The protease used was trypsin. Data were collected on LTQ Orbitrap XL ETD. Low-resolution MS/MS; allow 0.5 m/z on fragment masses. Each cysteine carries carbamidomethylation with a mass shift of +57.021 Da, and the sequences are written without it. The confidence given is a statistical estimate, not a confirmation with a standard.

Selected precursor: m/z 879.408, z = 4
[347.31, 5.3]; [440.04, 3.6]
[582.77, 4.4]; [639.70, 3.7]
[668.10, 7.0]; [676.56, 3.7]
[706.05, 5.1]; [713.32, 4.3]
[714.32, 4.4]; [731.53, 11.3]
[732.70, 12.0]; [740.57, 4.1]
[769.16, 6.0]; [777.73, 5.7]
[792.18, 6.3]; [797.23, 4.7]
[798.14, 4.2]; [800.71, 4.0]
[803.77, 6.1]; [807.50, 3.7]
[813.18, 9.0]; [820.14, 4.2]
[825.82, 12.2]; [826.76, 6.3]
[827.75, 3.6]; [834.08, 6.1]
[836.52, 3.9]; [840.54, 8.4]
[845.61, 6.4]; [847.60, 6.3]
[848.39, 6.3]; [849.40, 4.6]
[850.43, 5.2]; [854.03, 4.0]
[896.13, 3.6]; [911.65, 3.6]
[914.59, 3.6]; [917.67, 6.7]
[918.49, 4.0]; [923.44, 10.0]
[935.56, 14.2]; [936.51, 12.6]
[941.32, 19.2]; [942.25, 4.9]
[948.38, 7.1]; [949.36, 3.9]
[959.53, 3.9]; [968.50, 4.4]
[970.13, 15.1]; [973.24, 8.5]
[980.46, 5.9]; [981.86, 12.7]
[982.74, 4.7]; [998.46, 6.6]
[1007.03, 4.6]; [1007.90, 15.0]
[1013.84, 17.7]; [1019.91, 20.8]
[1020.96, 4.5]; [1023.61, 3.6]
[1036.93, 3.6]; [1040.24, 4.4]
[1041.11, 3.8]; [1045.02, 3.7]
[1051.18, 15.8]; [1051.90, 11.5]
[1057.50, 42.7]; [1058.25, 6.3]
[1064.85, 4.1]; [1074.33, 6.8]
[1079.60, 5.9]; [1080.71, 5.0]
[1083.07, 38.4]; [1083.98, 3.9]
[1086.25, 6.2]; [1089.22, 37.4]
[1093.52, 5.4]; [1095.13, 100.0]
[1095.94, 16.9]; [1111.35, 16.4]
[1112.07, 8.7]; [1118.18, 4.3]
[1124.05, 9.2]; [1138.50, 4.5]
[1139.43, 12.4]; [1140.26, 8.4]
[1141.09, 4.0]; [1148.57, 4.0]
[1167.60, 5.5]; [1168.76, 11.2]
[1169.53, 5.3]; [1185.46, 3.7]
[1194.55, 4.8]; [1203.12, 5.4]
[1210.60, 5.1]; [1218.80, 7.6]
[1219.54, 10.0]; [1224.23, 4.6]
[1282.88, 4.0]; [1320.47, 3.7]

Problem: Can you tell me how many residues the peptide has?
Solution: Number of residues: 33.

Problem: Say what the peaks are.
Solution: y3 347.31 | y7 731.53 | y16++ 732.70 | y9 935.56 | b8 980.46 | y20++ or b28+++ 981.86 | y29+++ 1019.91 | y11 1079.60 | y11 isotope 1080.71 | b9 1093.52 | b19++ 1111.35 | b20++ 1139.43 | y13-H2O 1219.54

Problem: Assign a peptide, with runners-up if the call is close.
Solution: KEAESCDCLQGFQICHSLGGGTGSGM[+15.9949]GTLLISK (0.99)

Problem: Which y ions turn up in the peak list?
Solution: y3, y7, y9, y11, y16 and y29.

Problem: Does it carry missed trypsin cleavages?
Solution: 1 in total, after K1.